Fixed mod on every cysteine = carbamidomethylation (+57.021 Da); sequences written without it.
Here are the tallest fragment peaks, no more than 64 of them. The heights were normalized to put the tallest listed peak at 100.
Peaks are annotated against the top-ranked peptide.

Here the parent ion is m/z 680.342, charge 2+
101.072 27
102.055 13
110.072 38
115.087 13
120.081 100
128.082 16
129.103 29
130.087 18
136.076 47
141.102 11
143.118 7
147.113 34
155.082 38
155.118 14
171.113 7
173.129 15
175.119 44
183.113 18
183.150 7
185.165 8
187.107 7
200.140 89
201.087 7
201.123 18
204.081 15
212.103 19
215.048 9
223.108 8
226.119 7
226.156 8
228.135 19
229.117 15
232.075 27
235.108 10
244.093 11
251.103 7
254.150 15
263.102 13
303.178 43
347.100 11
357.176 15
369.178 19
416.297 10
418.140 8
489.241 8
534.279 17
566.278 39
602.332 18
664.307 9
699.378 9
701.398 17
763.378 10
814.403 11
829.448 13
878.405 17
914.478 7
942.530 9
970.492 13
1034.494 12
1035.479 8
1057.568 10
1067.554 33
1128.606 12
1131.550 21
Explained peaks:
mz,ion
175.119,y1 +R
303.178,y2 +Q
489.241,y4 +AD
602.332,y5 +L
701.398,y6 +V
829.448,y7 +Q
942.530,y8 +L
1057.568,y9 +D
1128.606,y10 +A
232.075,b2 +AC
418.140,b4 +AD
204.081,a2
101.072,Q immonium
Call: ACADLQVLADQR, 99%
Mods: only the fixed ones
Formula: C55H94N18O20S
Intensity explained: 21%
Bonds covered: 9 of 11
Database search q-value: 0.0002
Source protein: 3-dehydrosphinganine reductase (CELE_Y37E11AM.3, U4PBL3)
Another precursor seems to contribute: NIPGVDVM[Oxidation]NVER/2 at m/z 679.84, with b2 228.135, y5 664.307, y6 763.378, y7 878.405, y9 1034.494, y10 1131.550

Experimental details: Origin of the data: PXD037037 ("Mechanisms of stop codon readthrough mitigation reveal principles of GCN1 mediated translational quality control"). The study's record names Caenorhabditis elegans and Homo sapiens. The peptides come from proteins digested with trypsin. These are HCD spectra acquired on Q Exactive HF.